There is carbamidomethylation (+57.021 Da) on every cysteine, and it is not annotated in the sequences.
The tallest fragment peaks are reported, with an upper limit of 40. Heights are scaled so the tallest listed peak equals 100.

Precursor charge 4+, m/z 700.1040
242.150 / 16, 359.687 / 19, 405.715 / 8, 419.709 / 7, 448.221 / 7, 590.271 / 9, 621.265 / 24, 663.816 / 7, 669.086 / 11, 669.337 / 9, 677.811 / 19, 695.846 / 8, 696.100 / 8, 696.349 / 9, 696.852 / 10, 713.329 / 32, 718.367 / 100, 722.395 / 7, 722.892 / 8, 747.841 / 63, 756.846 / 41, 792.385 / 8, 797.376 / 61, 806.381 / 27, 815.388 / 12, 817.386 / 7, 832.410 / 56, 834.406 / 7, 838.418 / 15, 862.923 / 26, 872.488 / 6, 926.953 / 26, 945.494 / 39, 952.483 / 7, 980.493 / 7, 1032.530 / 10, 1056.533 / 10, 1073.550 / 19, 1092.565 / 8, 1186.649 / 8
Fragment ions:
718.367: y6
359.687: y6^2
832.410: y7 +N
945.494: y8 +L
1073.550: y9 +Q
722.395: y13^2
980.493: y18^2
242.150: b2 +IQ
838.418: b7
419.709: b7^2
448.221: b8^2 +G
621.265: b11^2 +GCE
677.811: b12^2 +L
713.329: b13^2 +A
756.846: b14^2 +S
806.381: b15^2 +V
862.923: b16^2 +L
926.953: b17^2 +Q
815.388: y7-17
1056.533: y9-17
747.841: b14-18^2
797.376: b15-18^2
695.846: precursor-17^4
696.100: precursor-17^4 iso1
696.349: precursor-17^4 iso2
722.892: y13^2 iso1
Rank 1: IQTRSDHGGCELASVLQLNPCRTGK (very high, 99%)
Modified residues: only the fixed ones
Precursor mass error: +3.9 ppm
Share of listed intensity explained: 85%
Bond coverage: 12 of 24
Precursor neutral mass: 2796.387 Da
Residues the ladder does not order: I1-Q2, T3-H7, G9-E11, P20-K25

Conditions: The sample was prepared from Homo sapiens. The sample: strain: U2OS; treatment: hydroxyurea; time: 24 h; extract: His10-SUMO-2 conjugate purification (denaturing). Digestion enzyme: trypsin. MS/MS fragmentation: HCD.